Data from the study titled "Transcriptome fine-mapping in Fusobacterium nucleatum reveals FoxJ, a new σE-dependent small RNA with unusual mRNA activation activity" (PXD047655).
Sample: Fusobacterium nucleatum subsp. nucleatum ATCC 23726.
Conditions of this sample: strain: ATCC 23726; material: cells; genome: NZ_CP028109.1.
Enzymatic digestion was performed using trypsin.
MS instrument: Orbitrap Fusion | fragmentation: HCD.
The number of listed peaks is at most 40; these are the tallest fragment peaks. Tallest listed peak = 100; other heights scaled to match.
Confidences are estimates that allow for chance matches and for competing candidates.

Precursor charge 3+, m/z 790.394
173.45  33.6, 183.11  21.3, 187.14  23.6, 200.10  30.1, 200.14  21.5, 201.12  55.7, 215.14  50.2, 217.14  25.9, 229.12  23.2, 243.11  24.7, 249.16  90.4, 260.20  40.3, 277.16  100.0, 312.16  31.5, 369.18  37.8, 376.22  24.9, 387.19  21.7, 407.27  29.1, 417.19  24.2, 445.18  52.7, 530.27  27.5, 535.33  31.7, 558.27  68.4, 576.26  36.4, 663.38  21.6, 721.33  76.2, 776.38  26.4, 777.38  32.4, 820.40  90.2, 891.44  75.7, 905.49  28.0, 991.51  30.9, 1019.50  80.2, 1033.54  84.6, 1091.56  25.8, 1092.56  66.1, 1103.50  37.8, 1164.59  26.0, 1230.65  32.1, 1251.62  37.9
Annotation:
mz,ion
200.10,int. AQ
243.11,int. NQ
249.16,int. IY-28
260.20,y2
277.16,int. IY
376.22,int. IYV
407.27,y3
417.19,a4
445.18,b4
530.27,a5
535.33,y4
558.27,b5
663.38,y5
721.33,b6
820.40,b7
891.44,b8
905.49,y7
1019.50,b9
1033.54,y9
1164.59,y10
1251.62,y11
Hits:
* SYGHIYVAQVSMGANQQQFIK, probability 50%
* SYGHIYVAQVSMGANQQQFLK, probability 50%
I/L variants: identical fragment masses.